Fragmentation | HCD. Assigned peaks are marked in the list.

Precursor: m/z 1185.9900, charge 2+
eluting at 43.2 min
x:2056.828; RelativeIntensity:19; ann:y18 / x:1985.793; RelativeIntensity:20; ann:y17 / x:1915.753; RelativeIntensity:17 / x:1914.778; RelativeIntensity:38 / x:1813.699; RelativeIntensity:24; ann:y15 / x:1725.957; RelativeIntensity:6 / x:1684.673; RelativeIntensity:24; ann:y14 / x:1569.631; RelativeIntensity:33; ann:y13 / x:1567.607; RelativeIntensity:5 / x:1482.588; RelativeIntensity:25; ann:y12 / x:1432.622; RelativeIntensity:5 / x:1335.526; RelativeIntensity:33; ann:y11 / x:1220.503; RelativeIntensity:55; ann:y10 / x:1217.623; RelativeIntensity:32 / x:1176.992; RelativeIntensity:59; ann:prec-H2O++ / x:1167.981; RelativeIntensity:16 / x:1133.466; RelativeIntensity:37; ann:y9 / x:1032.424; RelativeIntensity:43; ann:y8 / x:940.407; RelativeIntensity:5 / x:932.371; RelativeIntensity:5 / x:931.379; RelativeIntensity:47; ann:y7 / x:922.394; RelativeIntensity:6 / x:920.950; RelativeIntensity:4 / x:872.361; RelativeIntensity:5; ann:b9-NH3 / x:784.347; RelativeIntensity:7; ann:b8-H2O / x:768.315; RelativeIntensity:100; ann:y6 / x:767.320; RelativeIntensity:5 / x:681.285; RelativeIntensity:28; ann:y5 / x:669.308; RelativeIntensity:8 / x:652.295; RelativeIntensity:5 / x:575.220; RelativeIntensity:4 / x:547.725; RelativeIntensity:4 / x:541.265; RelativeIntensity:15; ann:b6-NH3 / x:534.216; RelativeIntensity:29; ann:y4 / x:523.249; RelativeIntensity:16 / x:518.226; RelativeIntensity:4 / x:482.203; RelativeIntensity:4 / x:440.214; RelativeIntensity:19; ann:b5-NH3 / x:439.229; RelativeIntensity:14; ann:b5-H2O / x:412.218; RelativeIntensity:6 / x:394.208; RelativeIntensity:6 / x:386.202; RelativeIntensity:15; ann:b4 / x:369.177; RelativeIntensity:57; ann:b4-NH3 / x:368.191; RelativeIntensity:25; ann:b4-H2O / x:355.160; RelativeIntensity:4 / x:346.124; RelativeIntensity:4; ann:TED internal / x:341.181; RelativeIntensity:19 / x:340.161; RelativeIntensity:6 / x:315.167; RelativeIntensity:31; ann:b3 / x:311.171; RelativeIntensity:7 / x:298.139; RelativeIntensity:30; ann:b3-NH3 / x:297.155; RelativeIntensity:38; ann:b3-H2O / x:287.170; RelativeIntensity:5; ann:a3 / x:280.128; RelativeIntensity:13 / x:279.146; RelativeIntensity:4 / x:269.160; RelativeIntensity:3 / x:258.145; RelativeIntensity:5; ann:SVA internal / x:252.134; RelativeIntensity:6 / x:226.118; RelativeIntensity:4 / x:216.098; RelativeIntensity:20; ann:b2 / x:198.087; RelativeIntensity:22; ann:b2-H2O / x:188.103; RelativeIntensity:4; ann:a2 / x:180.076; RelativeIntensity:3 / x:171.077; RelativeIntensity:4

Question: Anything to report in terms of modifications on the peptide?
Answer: No, none to report.

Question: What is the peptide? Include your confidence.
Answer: QSVAATEDSFDSTTYSFRDED
Certainty: highly likely, 90%

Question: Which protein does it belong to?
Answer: E3 ubiquitin-protein ligase ZNRF4 (ZNRF4, Q8WWF5), residues 353 to 373.